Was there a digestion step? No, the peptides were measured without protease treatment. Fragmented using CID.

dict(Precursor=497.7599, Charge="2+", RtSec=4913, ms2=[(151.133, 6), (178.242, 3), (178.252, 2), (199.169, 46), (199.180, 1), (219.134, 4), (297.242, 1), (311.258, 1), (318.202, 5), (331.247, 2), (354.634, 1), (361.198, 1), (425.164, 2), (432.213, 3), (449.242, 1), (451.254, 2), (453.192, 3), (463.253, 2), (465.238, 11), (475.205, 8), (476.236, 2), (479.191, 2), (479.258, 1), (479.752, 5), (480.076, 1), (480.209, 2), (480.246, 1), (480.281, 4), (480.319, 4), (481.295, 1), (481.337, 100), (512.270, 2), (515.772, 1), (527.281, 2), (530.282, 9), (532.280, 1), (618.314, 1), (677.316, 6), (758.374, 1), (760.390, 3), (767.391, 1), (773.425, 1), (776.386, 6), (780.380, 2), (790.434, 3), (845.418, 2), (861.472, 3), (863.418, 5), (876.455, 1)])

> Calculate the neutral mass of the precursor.
Result 993.505 Da; calc: (m/z − 1.00728) × 2.

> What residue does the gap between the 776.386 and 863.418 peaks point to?
The match is serine (S): gap 87.032, residue mass 87.032.

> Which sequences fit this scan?
TLSDIM[Oxidation]VSL
Confidence in the match: 99%

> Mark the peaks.
219.134 → y2
318.202 → y3
465.238 → y4
512.270 → b5-H2O
530.282 → b5
677.316 → b6
758.374 → b7-H2O
776.386 → b7
780.380 → y7
863.418 → b8

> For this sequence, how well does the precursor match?
m/z calculated: 497.7599. Resulting error: 0.0 ppm.

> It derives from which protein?
Testis-expressed protein 10 (TEX10, Q9NXF1), residues 436 to 444.

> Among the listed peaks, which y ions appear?
y2, y3, y4 and y7.

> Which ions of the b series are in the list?
b5, b6, b7 and b8.